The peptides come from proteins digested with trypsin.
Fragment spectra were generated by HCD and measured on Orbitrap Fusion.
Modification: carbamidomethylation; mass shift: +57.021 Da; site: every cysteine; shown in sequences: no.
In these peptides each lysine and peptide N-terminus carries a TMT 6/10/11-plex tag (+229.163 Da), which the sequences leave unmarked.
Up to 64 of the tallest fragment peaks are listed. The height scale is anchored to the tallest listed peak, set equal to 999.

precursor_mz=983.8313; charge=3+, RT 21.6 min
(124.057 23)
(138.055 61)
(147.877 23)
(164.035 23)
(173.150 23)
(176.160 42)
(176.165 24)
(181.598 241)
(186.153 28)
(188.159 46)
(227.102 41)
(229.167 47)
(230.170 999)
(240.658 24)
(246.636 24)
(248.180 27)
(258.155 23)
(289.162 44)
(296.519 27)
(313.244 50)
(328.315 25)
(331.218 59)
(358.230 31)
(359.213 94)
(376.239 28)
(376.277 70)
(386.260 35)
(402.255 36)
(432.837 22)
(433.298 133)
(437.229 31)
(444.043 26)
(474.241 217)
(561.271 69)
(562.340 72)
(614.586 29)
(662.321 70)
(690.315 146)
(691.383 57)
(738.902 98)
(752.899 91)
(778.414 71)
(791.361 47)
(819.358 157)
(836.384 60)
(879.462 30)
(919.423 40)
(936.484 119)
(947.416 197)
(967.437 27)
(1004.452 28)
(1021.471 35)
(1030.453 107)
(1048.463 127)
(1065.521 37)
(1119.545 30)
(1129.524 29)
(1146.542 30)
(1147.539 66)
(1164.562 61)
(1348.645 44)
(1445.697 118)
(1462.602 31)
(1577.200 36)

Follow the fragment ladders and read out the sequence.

The precursor appears at m/z 983.8313 with charge 3+; its neutral mass is 2948.472 Da.

Reading from the C-terminal end, the y series starts at water plus a proton (19.018):
y1 376.277: +357.259 = K(+229.16)
y2 433.298: +57.021 = G
y3 562.340: +129.042 = E
y4 691.383: +129.043 = E
y5 778.414: +87.031 = S
y6 879.462: +101.048 = T
y7 936.484: +57.022 = G
y8 1065.521: +129.037 = E
y 1348.645: +283.124 = possibly P + W
y 1445.697: +97.052 = P
How far from the last y ion to MH+? 1503.78 = an unread stretch

b series, read from the N-terminus, starting from a proton (1.007):
b1 359.213: +358.206 = E with the terminal +229.16
b2 474.241: +115.028 = D
b3 561.271: +87.030 = S
b4 690.315: +129.044 = E
b5 819.358: +129.043 = E
b6 947.416: +128.058 = Q
b7 1048.463: +101.047 = T
b8 1147.539: +99.076 = V

Given the precursor mass, the b ion at 1147.539 and the y ion at 1445.697 break bonds that are 357.25 apart: K(+229.16)

These singly charged ions give only part of the sequence: EDSEEQTVKP{283.124}EGTSEEGK.

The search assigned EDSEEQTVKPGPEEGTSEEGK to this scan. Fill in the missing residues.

283.124 = GPE (calculated 283.117)
Peptide mass: 2948.471 Da (calculated).

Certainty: 0.99
Fragment annotation: 227.10 is int. PE; 230.17 is intact tag; 331.22 is a1; 359.21 is b1; 376.28 is y1; 433.30 is y2; 474.24 is b2; 561.27 is b3; 562.34 is y3; 662.32 is a4; 690.32 is b4; 691.38 is y4; 752.90 is b9^2; 778.41 is y5; 791.36 is a5; 819.36 is b5; 879.46 is y6; 919.42 is a6; 936.48 is y7; 947.42 is b6; 1030.45 is b7-H2O; 1048.46 is b7; 1065.52 is y8; 1129.52 is b8-H2O; 1147.54 is b8; 1348.65 is y11; 1445.70 is y12